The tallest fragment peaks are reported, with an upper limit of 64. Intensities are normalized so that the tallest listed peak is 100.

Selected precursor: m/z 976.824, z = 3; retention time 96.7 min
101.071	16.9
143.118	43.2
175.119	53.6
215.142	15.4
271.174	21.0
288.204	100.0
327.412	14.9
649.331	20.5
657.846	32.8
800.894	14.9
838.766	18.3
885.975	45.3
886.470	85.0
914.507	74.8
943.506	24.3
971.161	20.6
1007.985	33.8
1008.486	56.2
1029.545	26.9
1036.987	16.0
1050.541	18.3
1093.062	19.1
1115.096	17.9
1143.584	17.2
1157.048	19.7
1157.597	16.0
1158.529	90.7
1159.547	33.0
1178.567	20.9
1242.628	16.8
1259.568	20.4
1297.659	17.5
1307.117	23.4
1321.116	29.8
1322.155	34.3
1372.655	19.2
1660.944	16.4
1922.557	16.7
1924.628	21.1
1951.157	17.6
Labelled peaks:
y1 +R: 175.119
y2 +I: 288.204
y8: 914.507
y9 +D: 1029.545
y11 2+ +RE: 657.846
y15 2+: 885.975
y18 2+ +TID: 1050.541
b10: 1158.529
b11 +T: 1259.568
b12 +L: 1372.655
b17 2+: 1007.985
b20 2+ +GIQ: 1157.048
b23 2+ +QAE: 1321.116
y2-NH3: 271.174
y11-NH3: 1297.659
y11-NH3 2+: 649.331
a2: 143.118
parent-NH3 3+: 971.161
Q immonium: 101.071
y15 2+ M+1: 886.470
b17 2+ M+1: 1008.486
Match: AVEDERETIDTLLEREDGIQQAEIR
Probability correct: 0.90
Not ruled out: none close
PTMs: none
Matched intensity: 69%
Bonds covered: 10 of 24
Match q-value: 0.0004
Measured neutral mass: 2927.450 Da
Stretches of unproven order: A1-E7, T8-D10, L13-E14, R15-E16, G18-Q20, Q21-E23

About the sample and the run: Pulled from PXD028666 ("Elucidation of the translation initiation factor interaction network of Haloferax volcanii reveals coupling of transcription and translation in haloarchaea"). The sample was sourced from Haloferax volcanii. Sample details: material: cytoplasmic extract, nickel affinity eluate; extract: His6-tag co-affinity isolation, tryptic digest. The proteins had been digested by trypsin. Note that the data were acquired on LTQ Orbitrap Velos with HCD fragmentation.